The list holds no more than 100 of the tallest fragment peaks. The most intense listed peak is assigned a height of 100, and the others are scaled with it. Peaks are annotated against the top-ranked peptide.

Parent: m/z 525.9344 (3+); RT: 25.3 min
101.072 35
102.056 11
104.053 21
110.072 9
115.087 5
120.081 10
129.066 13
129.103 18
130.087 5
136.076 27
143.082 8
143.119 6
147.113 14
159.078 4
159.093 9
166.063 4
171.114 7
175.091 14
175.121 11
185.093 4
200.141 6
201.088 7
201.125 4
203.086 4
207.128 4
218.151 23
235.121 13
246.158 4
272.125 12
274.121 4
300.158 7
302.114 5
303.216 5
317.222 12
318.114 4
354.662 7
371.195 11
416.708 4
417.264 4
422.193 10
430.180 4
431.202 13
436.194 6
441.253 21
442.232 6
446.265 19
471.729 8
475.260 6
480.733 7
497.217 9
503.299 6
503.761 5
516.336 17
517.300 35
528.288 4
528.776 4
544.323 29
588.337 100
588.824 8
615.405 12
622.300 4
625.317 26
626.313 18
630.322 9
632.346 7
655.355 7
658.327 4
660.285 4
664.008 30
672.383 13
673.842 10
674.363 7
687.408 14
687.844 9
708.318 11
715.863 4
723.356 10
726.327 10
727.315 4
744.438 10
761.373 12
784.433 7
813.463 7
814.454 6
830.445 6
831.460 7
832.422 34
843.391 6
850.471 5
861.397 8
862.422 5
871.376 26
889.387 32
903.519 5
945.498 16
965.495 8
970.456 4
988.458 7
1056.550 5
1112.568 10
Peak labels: 101.072 is a_2, 102.056 is imm E, 110.072 is imm H, 115.087 is internal AA-CO, 120.081 is imm F, 129.066 is b_2, 129.103 is y_1-H2O, 130.087 is y_1-NH3, 136.076 is imm Y, 143.082 is internal AA, 143.119 is internal VA-CO, 147.113 is y_1, 171.114 is internal VA, 200.141 is y_2-H2O, 201.088 is internal AE, 201.125 is y_2-NH3, 218.151 is y_2, 235.121 is internal PH, 272.125 is internal AAE, 300.158 is internal AEV, 317.222 is y_3, 354.662 is b_7-H2O²⁺, 371.195 is internal VAAE, 436.194 is b_8-H2O²⁺, 446.265 is y_4, 497.217 is internal PHFD, 517.300 is y_5, 588.337 is y_6, 625.317 is y_11²⁺, 660.285 is internal PHFDY, 673.842 is y_12²⁺, 687.408 is y_7, 708.318 is b_7-H2O, 726.327 is b_7, 850.471 is y_8, 861.397 is a_8, 871.376 is b_8-H2O, 889.387 is b_8, 965.495 is y_9, 970.456 is b_9-H2O, 988.458 is b_9, 1112.568 is y_10
Best match: GATPHFDYVAAEVAK
Chance of being right: 0.99
Modifications: none
Elemental formula: C72H106N18O22
Calculated mass: 1574.7729 Da
Precursor error: +5.4 ppm
Matched intensity: 54%
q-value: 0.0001
Measured neutral mass: 1574.781 Da

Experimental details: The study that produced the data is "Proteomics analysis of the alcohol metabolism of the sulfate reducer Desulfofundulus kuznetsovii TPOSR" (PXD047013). Sample source (organism): Desulfofundulus sp. TPOSR. Experimental condition: strain: TPOSR (DSM 110707); genome: GCF_011393055.1; material: cells; treatment: lactate (20 mM) as electron donor; time: mid-exponential phase. Digestion protease: trypsin. Note that the data were acquired on Orbitrap Exploris 480 with HCD fragmentation.